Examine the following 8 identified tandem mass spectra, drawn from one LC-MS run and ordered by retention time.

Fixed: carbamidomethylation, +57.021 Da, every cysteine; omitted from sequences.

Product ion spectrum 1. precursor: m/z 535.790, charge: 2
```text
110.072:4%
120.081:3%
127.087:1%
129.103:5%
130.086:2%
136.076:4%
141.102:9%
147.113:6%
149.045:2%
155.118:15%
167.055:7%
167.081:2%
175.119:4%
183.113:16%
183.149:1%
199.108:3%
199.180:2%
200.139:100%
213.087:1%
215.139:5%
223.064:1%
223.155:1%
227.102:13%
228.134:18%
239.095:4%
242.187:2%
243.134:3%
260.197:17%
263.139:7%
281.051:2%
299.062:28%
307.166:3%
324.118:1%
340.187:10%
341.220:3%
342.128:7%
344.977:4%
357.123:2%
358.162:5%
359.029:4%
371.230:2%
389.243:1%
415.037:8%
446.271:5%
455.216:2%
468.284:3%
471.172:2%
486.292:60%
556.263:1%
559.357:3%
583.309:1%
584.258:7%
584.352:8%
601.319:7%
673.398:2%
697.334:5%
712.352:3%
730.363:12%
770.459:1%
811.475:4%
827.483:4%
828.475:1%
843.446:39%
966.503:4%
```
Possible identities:
* NILEDPELK (99%)
Source protein: Monothiol glutaredoxin-S15 (LOC101266646, A0A3Q7GZR2); Organism: Solanum lycopersicum; Residues the ladder does not order: N1-I2
Assigned peaks: y1 at 147.113 | y2 at 260.197 | y3 at 389.243 | y4 at 486.292 | y5 at 601.319 | y6 at 730.363 | y7 at 843.446 | b2 at 228.134 | b3 at 341.220 | y1-H2O at 129.103 | y1-NH3 at 130.086 | y2-H2O at 242.187 | y3-H2O at 371.230 | y4-H2O at 468.284 | y5-H2O at 583.309 | y6-H2O at 712.352 | a2 at 200.139 | internal-PE-CO at 199.108 | internal-DP at 213.087 | internal-LE-CO at 215.139 | internal-PE at 227.102 | internal-LE at 243.134 | internal-EDP-H2O at 324.118 | internal-PEL at 340.187 | internal-EDP at 342.128 | internal-LED at 358.162 | internal-LEDP at 455.216 | internal-EDPE at 471.172

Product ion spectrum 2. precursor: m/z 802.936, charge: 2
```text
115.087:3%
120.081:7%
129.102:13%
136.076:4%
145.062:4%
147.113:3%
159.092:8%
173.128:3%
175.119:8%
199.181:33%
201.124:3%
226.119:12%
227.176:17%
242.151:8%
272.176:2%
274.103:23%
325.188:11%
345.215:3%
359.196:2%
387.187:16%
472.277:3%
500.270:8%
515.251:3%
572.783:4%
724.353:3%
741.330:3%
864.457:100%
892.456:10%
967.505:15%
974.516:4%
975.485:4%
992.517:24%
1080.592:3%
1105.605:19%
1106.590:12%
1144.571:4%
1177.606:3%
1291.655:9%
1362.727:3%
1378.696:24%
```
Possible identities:
* LISGELQPTSGTVFR (90%)
Source protein: ABC transporter F family member 4 (ABCF4, A0A3Q7HX06); Organism: Solanum lycopersicum; Residues the ladder does not order: G4-E5, P8-F14
Assigned peaks: y1 at 175.119 | y8 at 864.457 | y9 at 992.517 | y10 at 1105.605 | y12 at 1291.655 | y13 at 1378.696 | b2 at 227.176 | b5 at 500.270 | y9-NH3 at 975.485 | a2 at 199.181 | a5 at 472.277 | internal-SG at 145.062 | internal-IS-CO at 173.128 | internal-IS at 201.124 | internal-QP at 226.119 | internal-LQ at 242.151 | internal-SGE at 274.103 | internal-ISGE at 387.187 | immonium F at 120.081

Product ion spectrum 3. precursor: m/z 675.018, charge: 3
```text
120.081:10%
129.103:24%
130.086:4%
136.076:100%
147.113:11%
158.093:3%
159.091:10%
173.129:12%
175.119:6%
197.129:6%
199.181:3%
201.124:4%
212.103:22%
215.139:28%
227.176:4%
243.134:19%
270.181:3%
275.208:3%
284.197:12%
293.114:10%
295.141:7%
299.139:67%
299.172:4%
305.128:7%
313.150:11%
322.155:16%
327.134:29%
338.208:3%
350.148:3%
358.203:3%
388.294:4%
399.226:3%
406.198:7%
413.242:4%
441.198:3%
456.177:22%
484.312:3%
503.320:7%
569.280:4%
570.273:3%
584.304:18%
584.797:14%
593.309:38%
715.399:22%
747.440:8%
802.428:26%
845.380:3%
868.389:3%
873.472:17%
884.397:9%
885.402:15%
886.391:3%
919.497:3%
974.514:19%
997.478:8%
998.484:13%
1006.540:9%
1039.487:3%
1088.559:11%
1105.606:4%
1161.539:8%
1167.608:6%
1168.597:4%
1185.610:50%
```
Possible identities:
* YYEILGVPNTASPDDLKK (99%)
Source protein: Uncharacterized protein (LOC101252869, A0A3Q7FZ14); Organism: Solanum lycopersicum; Residues the ladder does not order: I4-V7, P13-D14
Assigned peaks: y1 at 147.113 | y2 at 275.208 | y3 at 388.294 | y4 at 503.320 | y6 at 715.399 | y6^2 at 358.203 | y7 at 802.428 | y8 at 873.472 | y9 at 974.514 | y10 at 1088.559 | y11 at 1185.610 | y11^2 at 593.309 | b2 at 327.134 | b3 at 456.177 | y1-H2O at 129.103 | y1-NH3 at 130.086 | y11-H2O at 1167.608 | y11-NH3 at 1168.597 | y11-H2O^2 at 584.304 | y11-NH3^2 at 584.797 | a2 at 299.139 | internal-VP at 197.129 | internal-IL-CO at 199.181 | internal-PN at 212.103 | internal-EI-CO at 215.139 | internal-IL at 227.176 | internal-EI at 243.134 | internal-LGV at 270.181 | internal-ILG at 284.197 | internal-YE at 293.114 | internal-PNT-H2O at 295.141 | internal-PNT at 313.150 | internal-YEI at 406.198 | internal-EILG at 413.242 | internal-PDDL at 441.198 | immonium Y at 136.076

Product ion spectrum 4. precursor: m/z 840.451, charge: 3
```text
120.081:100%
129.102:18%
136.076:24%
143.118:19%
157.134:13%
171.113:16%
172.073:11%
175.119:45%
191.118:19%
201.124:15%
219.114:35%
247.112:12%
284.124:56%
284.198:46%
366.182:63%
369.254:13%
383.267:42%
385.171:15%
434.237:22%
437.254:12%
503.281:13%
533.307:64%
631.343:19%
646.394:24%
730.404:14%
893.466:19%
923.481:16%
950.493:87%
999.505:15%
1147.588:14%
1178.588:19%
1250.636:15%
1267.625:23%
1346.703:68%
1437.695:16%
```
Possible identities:
* GIIVVGESGLFTPADIGYVQEAGVK (90%)
Source protein: indole-3-glycerol-phosphate synthase (A0A3Q7GED7); Organism: Solanum lycopersicum; Residues the ladder does not order: G1-I2, V5-T12, P13-A14, D15-I16, E21-K25
Assigned peaks: y5 at 503.281 | y6 at 631.343 | y7 at 730.404 | y8 at 893.466 | y9 at 950.493 | y11 at 1178.588 | y13 at 1346.703 | b2 at 171.113 | b3 at 284.198 | b4 at 383.267 | y1-H2O at 129.102 | a2 at 143.118 | internal-PAD at 284.124 | internal-TPAD at 385.171 | immonium F at 120.081 | immonium Y at 136.076

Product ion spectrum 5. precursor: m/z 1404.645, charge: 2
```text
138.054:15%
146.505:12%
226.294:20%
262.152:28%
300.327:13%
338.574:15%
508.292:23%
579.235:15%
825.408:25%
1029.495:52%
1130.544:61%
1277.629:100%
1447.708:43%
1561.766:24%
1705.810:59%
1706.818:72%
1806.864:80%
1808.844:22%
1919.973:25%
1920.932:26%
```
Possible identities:
* AGSFTDM[Oxidation]YLTGSNGIFTGFSTEFVSR (90%)
Residues the ladder does not order: A1-D6, M7-Y8, G11-S12, G14-I15, G18-F19, S20-E22, F23-V24, S25-R26
Assigned peaks: y2 at 262.152 | y4 at 508.292 | y7 at 825.408 | y9 at 1029.495 | y10 at 1130.544 | y11 at 1277.629 | y13 at 1447.708 | y14 at 1561.766 | y16 at 1705.810 | y17 at 1806.864 | y18 at 1919.973 | b6 at 579.235 | y16 iso1 at 1706.818

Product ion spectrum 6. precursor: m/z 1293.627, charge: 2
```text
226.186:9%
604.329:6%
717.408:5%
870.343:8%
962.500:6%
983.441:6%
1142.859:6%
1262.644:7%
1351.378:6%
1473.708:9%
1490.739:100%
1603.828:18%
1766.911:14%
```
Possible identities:
* IAGGFNMEYLPMGGSVNMIQESLK (90%)
Source protein: Aspartate aminotransferase (LOC101244094, A0A3Q7HD29); Organism: Solanum lycopersicum; Residues the ladder does not order: I1-E8, P11-M12, G13-V16, N17-M18, Q20-K24
Assigned peaks: y5 at 604.329 | y6 at 717.408 | y8 at 962.500 | y12 at 1262.644 | y14 at 1490.739 | y15 at 1603.828 | y16 at 1766.911 | b9 at 983.441 | y14-NH3 at 1473.708

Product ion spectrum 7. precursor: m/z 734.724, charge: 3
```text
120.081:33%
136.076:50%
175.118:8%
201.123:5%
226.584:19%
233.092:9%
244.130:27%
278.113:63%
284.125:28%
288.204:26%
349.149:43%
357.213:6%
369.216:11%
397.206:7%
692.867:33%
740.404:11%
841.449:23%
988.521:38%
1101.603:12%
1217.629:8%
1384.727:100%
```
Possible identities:
* YNALSGVIPADLFTSLHDLR (90%)
Source protein: Protein kinase domain-containing protein (LOC101254257, A0A3Q7IR84); Organism: Solanum lycopersicum; Residues the ladder does not order: Y1-N2, L4-I8, P9-D11, S15-D18
Assigned peaks: y1 at 175.118 | y2 at 288.204 | y6 at 740.404 | y7 at 841.449 | y8 at 988.521 | y9 at 1101.603 | y12 at 1384.727 | y12^2 at 692.867 | b2 at 278.113 | b3 at 349.149 | internal-LS at 201.123 | internal-SGV at 244.130 | internal-PAD at 284.125 | internal-LSGV at 357.213 | internal-IPAD at 397.206 | immonium F at 120.081 | immonium Y at 136.076

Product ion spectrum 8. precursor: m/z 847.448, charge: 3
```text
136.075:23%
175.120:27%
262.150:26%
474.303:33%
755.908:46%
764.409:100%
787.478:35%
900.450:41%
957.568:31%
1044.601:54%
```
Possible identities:
* ATDAEWLLLPAGNGSSGLEAIVLSR (90%)
Residues the ladder does not order: A1-L8, P10-S15, G17-L18, E19-I21, V22-L23
Assigned peaks: y1 at 175.120 | y2 at 262.150 | y4 at 474.303 | y7 at 787.478 | y9 at 957.568 | y10 at 1044.601 | y16^2 at 764.409 | b8 at 900.450 | y16-NH3^2 at 755.908

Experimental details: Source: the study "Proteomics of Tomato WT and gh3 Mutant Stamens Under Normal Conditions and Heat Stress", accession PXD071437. Sample: Solanum lycopersicum. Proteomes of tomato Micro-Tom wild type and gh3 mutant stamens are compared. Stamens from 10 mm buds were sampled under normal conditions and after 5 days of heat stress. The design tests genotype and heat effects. Digestion: trypsin. Mass spectrometer used: Q Exactive.